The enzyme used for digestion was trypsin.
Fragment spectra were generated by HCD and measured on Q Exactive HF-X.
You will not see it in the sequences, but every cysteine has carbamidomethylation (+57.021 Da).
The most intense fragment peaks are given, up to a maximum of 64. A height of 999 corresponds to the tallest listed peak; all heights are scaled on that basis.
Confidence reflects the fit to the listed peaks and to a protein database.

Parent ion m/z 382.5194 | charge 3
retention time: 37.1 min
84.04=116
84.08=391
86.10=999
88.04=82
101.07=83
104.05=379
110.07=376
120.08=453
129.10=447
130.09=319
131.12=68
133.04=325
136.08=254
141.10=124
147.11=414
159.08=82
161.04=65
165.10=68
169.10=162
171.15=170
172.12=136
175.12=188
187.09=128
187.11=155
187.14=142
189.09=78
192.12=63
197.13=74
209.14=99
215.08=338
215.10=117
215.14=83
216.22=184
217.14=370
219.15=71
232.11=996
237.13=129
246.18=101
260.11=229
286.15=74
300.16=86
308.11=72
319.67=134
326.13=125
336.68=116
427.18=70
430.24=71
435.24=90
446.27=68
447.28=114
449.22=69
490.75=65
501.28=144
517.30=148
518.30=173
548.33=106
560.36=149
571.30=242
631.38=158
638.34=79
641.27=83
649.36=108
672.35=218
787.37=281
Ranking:
  CVVDTGMHVK	0.99
Molecular formula: C47H80N14O15S2 | Monoisotopic mass: 1144.5369 Da | Error: -0.5 ppm | Matched intensity: 43% | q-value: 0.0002
Fragment matches:
Imm-K-NH3	84.08
Imm-D	88.04
Imm-M	104.05
Imm-H	110.07
y1-H2O	129.10
y1-NH3	130.09
a1	133.04
y1	147.11
y3++	192.12
a2	232.11
y2	246.18
b2	260.11
y5++	286.15
GMH internal	326.13
y6++	336.68
TGMH internal	427.18
y5	571.30
y6	672.35
y7	787.37